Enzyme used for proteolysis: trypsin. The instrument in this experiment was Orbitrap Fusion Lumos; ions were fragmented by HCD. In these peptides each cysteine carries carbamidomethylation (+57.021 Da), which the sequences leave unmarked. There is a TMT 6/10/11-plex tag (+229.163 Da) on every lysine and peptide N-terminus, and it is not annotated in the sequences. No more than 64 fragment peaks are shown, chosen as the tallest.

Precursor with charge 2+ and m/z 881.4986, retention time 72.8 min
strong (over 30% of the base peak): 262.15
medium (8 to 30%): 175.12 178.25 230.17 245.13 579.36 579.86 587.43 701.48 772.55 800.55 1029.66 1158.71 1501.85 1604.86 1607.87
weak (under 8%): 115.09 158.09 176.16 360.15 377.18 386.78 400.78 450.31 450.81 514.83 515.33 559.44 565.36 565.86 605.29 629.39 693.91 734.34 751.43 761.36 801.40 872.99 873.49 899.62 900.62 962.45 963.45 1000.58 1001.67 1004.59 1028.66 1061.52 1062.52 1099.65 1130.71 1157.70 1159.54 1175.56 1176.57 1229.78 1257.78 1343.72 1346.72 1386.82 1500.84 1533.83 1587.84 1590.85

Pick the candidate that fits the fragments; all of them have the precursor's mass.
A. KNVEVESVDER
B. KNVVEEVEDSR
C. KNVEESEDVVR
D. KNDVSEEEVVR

B. Compare the matched b and y ions: 14 for A, 17 for B, 8 for C and 6 for D.

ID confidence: confident
Peak labels:
y2 262.15
cleaved tag 230.17
y1 175.12
b2 701.48
y2-NH3 245.13
b1 587.43
b3 800.55
b6++ 579.36
a3 772.55
y1-NH3 158.09
y5 605.29
y6 734.34
y3 377.18
b6 1157.70
b5++ iso1 515.33
b5 1028.66
b5++ 514.83
b4 899.62
y10 1175.56
a1 559.44
b9 1500.84
y9 iso1 1062.52
y8 iso1 963.45
y8 962.45
y9 1061.52
y3-NH3 360.15